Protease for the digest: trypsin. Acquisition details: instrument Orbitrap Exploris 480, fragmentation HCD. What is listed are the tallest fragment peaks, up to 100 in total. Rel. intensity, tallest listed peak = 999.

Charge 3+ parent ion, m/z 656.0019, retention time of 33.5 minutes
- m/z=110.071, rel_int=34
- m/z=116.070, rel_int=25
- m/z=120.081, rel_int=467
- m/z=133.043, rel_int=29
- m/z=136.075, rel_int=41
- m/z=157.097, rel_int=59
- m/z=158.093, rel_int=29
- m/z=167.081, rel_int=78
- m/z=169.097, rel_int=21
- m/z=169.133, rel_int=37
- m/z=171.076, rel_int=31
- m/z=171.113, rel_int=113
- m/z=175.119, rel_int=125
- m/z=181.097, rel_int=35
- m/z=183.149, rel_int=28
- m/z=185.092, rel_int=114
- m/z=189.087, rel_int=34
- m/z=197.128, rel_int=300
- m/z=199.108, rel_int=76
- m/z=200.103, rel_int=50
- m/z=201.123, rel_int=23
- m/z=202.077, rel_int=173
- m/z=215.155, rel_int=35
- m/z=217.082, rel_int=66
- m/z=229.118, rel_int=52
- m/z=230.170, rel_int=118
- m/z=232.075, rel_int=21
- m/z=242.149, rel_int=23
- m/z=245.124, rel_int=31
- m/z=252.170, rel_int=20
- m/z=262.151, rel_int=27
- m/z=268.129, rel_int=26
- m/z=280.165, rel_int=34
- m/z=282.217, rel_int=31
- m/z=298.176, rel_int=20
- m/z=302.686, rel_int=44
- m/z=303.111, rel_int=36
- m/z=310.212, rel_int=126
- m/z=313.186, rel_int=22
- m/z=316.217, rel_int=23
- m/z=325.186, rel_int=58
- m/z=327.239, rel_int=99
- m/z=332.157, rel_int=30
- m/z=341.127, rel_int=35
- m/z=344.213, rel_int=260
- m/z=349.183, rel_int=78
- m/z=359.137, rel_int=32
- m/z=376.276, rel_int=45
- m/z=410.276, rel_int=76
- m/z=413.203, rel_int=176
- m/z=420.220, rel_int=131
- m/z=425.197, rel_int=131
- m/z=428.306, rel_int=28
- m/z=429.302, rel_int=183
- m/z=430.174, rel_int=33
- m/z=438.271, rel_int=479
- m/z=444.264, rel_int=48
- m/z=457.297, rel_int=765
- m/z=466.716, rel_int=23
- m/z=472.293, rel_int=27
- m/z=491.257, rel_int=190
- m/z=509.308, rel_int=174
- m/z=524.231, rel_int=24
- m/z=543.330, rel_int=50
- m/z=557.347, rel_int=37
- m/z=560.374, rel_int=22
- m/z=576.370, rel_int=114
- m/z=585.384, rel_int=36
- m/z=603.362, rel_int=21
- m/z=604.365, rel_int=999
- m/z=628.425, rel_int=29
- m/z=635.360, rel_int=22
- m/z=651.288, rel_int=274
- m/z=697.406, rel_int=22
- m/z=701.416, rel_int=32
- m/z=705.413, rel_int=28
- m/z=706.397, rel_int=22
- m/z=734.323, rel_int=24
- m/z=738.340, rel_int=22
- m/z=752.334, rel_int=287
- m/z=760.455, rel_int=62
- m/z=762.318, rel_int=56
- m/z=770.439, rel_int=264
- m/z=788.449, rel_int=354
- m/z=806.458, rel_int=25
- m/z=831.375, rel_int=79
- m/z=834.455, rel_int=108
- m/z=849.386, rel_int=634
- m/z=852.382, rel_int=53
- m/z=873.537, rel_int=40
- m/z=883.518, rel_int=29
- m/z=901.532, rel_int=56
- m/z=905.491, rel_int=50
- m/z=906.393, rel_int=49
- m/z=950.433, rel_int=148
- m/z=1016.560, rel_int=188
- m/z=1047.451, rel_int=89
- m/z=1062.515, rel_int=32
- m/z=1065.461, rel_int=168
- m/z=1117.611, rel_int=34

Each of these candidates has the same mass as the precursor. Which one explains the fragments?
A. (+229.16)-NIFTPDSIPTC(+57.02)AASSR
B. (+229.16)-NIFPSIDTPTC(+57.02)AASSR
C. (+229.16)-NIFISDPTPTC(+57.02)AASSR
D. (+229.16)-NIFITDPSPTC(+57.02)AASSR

Choice B ((+229.16)-NIFPSIDTPTC(+57.02)AASSR). b and y ions with a match: 14 for A, 19 for B, 15 for C and 13 for D.

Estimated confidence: 0.99
Annotated peaks: imm F = 120.081 | imm C(cam) = 133.043 | int(PS-CO) = 157.097 | y1-NH3 = 158.093 | int(PS-H2O) = 167.081 | int(TP-CO) = 171.113 | y1 = 175.119 | int(TP-H2O) = 181.097 | int(PS) = 185.092 | int(DT-CO) = 189.087 | int(TP) = 199.108 | int(SI) = 201.123 | int(DT) = 217.082 | int(ID) = 229.118 | tag ion = 230.170 | int(C(+57.02)A) = 232.075 | y2-NH3 = 245.124 | y2 = 262.151 | int(PSI-H2O) = 280.165 | int(PSI) = 298.176 | int(C(+57.02)AA) = 303.111 | a1 = 316.217 | y3-NH3 = 332.157 | int(PTC(+57.02)-H2O) = 341.127 | b1 = 344.213 | y3 = 349.183 | int(PTC(+57.02)) = 359.137 | int(PSID) = 413.203 | y4 = 420.220 | y8^2 = 425.197 | a2 = 429.302 | int(PTC(+57.02)A) = 430.174 | b2 = 457.297 | y9-H2O^2 = 466.716 | y5 = 491.257 | y10-H2O^2 = 524.231 | a3 = 576.370 | b3 = 604.365 | y6 = 651.288 | b4 = 701.416 | y7-H2O = 734.323 | y7 = 752.334 | a5 = 760.455 | b5-H2O = 770.439 | b5 = 788.449 | y8-H2O = 831.375 | y8 = 849.386 | a6 = 873.537 | b6-H2O = 883.518 | b6 = 901.532 | y9 = 950.433 | b7 = 1016.560 | y10-H2O = 1047.451 | y10 = 1065.461 | b8 = 1117.611